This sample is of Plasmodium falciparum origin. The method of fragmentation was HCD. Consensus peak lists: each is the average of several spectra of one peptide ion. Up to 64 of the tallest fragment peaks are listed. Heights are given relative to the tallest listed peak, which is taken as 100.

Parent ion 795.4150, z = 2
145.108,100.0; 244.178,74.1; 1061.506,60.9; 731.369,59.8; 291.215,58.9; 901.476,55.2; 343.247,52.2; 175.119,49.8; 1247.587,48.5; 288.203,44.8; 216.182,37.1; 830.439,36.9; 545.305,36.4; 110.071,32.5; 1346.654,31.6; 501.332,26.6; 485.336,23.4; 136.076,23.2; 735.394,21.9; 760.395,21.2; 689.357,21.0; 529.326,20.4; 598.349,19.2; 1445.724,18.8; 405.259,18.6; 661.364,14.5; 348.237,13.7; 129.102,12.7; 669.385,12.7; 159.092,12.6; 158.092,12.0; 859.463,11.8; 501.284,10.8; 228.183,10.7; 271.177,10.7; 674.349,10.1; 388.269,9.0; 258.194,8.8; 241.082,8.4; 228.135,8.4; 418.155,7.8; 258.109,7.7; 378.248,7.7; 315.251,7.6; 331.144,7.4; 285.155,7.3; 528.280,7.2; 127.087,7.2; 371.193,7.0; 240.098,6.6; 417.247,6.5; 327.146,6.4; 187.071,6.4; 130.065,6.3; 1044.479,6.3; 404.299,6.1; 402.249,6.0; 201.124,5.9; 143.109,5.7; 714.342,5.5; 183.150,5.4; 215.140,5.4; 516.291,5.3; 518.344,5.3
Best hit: [+144.1021]-VVWC[+57.0215]AVGEQELR (99%)
PTMs: an iTRAQ 4-plex tag on the N-terminus and carbamidomethylation on C4
Formula: C67[13C]3H112N19[15N]O20S
Calculated mass: 1588.8153 Da
Share of listed intensity explained: 71%
Bond coverage: 11 of 11
Assignments:
m/z 145.108: whole tag
m/z 158.092: y1-NH3
m/z 159.092: immonium W
m/z 175.119: y1
m/z 187.071: int GE
m/z 216.182: a1
m/z 228.135: int AVG
m/z 240.098: int EQ-H2O
m/z 244.178: b1
m/z 258.109: int EQ
m/z 271.177: y2-NH3
m/z 288.203: y2
m/z 315.251: a2
m/z 331.144: int C[+57.0215]AV
m/z 343.247: b2
m/z 371.193: int QEL
m/z 417.247: y3
m/z 418.155: int WC[+57.0215]A
m/z 501.332: a3
m/z 528.280: y4-NH3
m/z 529.326: b3
m/z 545.305: y4
m/z 661.364: a4
m/z 674.349: y5
m/z 689.357: b4
m/z 714.342: y6-NH3
m/z 731.369: y6
m/z 760.395: b5
m/z 830.439: y7
m/z 859.463: b6
m/z 901.476: y8
m/z 1044.479: y9-NH3
m/z 1061.506: y9
m/z 1247.587: y10
m/z 1346.654: y11